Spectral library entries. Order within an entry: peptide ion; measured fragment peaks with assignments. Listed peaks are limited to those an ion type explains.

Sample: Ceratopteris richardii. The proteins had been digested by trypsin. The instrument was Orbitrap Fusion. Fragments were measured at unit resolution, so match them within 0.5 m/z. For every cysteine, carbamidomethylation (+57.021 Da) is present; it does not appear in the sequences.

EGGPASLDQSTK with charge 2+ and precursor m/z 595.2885
322.92 [16%] = b4-H2O
335.14 [15%] = y3
394.00 [26%] = b5-H2O
462.97 [33%] = y4
473.73 [45%] = y9^2+
502.12 [41%] = y10^2+
577.99 [100%] = y5
579.01 [50%] = y5 isotope
586.08 [60%] = precursor-H2O^2+
691.11 [48%] = y6
692.01 [24%] = y6 isotope
727.10 [12%] = b8
778.08 [71%] = y7
779.15 [30%] = y7 isotope
831.28 [13%] = y8-H2O
928.23 [19%] = y9-H2O
P(correct): 99%

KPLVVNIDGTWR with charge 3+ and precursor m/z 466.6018
382.73 [65%] = b7^2+
430.96 [21%] = y7^2+ or b8-H2O^2+
438.10 [19%] = b4
440.20 [66%] = b8^2+
519.11 [100%] = y4
520.17 [30%] = y4 isotope
616.06 [27%] = y5-H2O
634.10 [69%] = y5
635.02 [29%] = y5 isotope
651.23 [42%] = b6
P(correct): 99%